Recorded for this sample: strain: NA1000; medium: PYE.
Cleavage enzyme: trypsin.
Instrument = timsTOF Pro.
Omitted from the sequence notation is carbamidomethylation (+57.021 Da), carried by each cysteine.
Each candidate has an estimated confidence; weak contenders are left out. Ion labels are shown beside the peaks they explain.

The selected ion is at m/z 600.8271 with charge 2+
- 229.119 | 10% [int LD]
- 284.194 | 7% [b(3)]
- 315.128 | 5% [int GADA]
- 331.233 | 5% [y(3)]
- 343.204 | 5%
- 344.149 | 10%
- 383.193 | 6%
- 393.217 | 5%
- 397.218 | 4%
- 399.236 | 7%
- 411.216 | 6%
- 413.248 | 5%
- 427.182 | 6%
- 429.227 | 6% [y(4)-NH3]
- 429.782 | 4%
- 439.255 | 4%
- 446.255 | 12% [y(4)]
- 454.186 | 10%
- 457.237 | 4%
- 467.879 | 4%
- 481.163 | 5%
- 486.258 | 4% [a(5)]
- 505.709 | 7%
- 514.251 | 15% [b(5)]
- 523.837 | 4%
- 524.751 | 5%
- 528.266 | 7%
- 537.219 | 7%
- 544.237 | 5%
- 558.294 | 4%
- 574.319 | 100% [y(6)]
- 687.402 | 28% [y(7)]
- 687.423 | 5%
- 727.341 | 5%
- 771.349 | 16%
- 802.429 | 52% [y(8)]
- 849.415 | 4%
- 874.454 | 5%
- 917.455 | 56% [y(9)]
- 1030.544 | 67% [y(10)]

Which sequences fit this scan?
AVLDDIGADAIK
Confidence: very strong
Other possibilities: -

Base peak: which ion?
It is y(6) at m/z 574.319: the last 6 residues (GADAIK), charge 1+.

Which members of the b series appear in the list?
b3 and b5.